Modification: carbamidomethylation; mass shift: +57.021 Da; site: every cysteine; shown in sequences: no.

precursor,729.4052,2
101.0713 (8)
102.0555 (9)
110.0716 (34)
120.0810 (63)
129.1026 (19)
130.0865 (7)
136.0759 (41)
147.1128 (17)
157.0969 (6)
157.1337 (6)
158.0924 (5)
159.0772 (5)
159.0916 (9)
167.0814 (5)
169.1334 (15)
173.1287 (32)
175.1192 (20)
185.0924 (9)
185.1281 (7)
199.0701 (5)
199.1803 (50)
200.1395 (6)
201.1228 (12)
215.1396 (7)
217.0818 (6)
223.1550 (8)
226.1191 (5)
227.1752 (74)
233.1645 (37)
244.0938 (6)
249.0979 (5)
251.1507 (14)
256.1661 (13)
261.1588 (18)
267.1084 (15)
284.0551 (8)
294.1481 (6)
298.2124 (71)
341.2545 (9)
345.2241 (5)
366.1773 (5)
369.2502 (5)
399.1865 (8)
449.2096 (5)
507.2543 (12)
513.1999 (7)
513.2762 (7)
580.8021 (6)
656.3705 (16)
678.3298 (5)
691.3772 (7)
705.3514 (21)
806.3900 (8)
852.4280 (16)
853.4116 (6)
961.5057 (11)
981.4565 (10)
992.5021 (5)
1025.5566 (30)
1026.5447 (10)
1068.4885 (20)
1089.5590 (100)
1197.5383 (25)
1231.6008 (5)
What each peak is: 147.1128 is y1; 294.1481 is y2; 507.2543 is y4; 691.3772 is y6; 992.5021 is y9; 1089.5590 is y10; 580.8021 is y11^2; 227.1752 is b2; 298.2124 is b3; 369.2502 is b4; 129.1026 is y1-H2O; 130.0865 is y1-NH3; 1025.5566 is y10-CH4SO; 199.1803 is a2; 341.2545 is a4; 256.1661 is int(LAA); 399.1865 is int(PSVD)
Peptide matches:
* ILAAPSVDALNVM[Oxidation]K: 0.99
Calculated monoisotopic mass: 1456.7960 Da
Error: -0.1 ppm
Matched intensity: 42%
Bonds covered: 8 of 13
Residues whose order the peaks leave open: S6-D8, A9-L10, N11-V12

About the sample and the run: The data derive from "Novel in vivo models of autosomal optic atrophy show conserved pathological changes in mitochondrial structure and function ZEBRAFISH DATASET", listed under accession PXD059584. The sample was sourced from Danio rerio. The sample: material: larval heads. Proteins were cut into peptides with trypsin. MS used: Q Exactive. Processing: isotope clusters collapsed and converted to charge 1; other peaks left as measured.